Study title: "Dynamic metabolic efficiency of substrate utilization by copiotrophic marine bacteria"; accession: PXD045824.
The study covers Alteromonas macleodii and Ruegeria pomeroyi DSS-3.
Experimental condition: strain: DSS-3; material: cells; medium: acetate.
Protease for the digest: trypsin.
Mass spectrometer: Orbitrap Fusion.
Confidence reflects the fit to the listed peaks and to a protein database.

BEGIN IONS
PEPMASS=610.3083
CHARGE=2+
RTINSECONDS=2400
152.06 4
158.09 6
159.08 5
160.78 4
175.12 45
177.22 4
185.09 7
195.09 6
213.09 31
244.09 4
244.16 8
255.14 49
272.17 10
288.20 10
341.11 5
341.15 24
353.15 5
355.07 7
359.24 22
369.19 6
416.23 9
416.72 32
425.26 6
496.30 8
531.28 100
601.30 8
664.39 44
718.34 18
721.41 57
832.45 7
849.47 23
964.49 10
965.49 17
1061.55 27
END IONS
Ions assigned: y1 at 175.12; y2 at 288.20; y3 at 359.24; y4 at 496.30; y6 at 664.39; y7 at 721.41; y8 at 849.47; y9 at 964.49; y10 at 1061.55; y10²⁺ at 531.28; b2 at 159.08; y1-NH3 at 158.09; y8-NH3 at 832.45; y8-NH3²⁺ at 416.72; b4-H2O at 353.15; precursor-H2O²⁺ at 601.30; int(PD-CO) at 185.09; int(PD) at 213.09; int(DQ) at 244.09; int(PDQ) at 341.15
Best match: GTPDQGPAHALR
Match confidence: fairly confident, 90%
Precursor error: -7.0 ppm
Matched intensity: 76%
Backbone bonds with an ion: 9 of 11
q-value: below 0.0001
Observed mass: 1218.602 Da
Residues the ladder does not order: G1-T2, P7-A8